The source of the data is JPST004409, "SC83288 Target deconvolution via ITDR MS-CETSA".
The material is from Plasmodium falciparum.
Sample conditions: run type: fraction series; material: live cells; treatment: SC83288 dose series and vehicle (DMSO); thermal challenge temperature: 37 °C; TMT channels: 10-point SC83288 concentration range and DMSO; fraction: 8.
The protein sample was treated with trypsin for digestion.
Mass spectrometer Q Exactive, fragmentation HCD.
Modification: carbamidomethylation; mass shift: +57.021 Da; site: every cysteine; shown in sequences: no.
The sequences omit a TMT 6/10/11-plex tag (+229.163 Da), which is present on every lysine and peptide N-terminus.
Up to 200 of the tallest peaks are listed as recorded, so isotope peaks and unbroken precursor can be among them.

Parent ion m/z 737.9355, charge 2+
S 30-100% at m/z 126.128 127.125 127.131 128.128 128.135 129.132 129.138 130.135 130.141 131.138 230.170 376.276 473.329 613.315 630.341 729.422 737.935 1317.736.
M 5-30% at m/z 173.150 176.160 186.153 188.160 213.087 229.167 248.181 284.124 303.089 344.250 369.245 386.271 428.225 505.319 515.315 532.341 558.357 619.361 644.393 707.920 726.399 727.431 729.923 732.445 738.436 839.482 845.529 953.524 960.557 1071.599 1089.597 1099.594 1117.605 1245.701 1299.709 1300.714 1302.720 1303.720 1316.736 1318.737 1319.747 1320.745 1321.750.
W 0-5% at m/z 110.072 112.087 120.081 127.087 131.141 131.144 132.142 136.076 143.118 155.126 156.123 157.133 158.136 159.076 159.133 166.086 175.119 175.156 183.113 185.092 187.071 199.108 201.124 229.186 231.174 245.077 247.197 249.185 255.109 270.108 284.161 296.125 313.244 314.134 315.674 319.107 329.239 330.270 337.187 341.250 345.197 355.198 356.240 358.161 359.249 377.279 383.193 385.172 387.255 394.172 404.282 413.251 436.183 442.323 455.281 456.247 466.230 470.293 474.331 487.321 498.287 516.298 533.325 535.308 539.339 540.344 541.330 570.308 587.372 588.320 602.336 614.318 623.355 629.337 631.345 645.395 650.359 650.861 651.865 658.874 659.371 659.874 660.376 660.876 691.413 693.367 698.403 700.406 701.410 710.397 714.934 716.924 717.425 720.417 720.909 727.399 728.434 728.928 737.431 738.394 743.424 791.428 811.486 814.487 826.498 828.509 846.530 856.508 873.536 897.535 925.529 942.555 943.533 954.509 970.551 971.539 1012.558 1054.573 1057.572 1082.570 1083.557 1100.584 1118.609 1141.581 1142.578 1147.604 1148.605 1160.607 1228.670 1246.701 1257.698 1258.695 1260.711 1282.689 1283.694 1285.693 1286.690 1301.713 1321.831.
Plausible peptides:
1. REDILNEK (0.99)
Modifications: only the fixed ones; Formula: C58[13C]8H113N15[15N]2O20; Theoretical neutral mass: 1473.8557 Da; Mass error: +0.5 ppm; Share of listed intensity explained: 67%; Bond coverage: 7 of 7; Neutral mass: 1473.856 Da; Order not shown by the fragments: none
Peak annotations: 376.276 (y1) | 505.319 (y2) | 619.361 (y3) | 732.445 (y4) | 845.529 (y5) | 960.557 (y6) | 1089.597 (y7) | 386.271 (b1) | 515.315 (b2) | 630.341 (b3) | 743.424 (b4) | 856.508 (b5) | 970.551 (b6) | 1099.594 (b7) | 359.249 (y1-NH3) | 828.509 (y5-NH3) | 942.555 (y6-H2O) | 943.533 (y6-NH3) | 498.287 (b2-NH3) | 613.315 (b3-NH3) | 726.399 (b4-NH3) | 839.482 (b5-NH3) | 953.524 (b6-NH3) | 1082.570 (b7-NH3) | 487.321 (a2) | 1071.599 (a7) | 728.928 (parent-H2O++) | 729.422 (parent-NH3++) | 737.935 (parent++) | 358.161 (internal EDI) | 456.247 (internal DILN) | 112.087 (imm R-NH3) | 230.170 (intact tag) | 126.128 (reporter ion) | 127.125 (reporter ion) | 127.131 (reporter ion) | 128.128 (reporter ion) | 128.135 (reporter ion) | 129.132 (reporter ion) | 129.138 (reporter ion) | 130.135 (reporter ion) | 130.141 (reporter ion) | 131.138 (reporter ion) | 131.141 (reporter ion) | 131.144 (reporter ion) | 132.142 (reporter ion iso1) | 231.174 (intact tag iso1) | 377.279 (y1 iso1) | 614.318 (b3-NH3 iso1) | 631.345 (b3 iso1) | 727.399 (b4-NH3 iso1) | 729.923 (parent-NH3++ iso1) | 738.436 (parent++ iso1) | 846.530 (y5 iso1)